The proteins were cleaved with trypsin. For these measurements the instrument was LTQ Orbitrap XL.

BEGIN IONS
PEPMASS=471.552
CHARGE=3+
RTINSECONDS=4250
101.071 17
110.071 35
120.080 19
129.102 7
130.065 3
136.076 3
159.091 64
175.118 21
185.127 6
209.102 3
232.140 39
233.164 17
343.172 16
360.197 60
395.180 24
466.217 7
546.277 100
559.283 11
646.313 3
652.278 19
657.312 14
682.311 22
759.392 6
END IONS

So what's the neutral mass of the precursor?
Multiplying (m/z − 1.00728) by 3 gives a neutral mass of 1411.634 Da.

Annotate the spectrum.
175.118 y1 +R, 232.140 y2 +G, 360.197 y3 +Q, 546.277 y4 +W, 395.180 b3 +AWH, 466.217 b4 +A, 652.278 b6 +GE, 343.172 y3-NH3, 657.312 y5-NH3, 209.102 int HA, 101.071 immonium Q, 110.071 immonium H, 159.091 immonium W

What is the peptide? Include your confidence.
AWHAGESQWQGR
Match confidence: near certain

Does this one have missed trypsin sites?
None present.

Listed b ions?
b3, b4 and b6.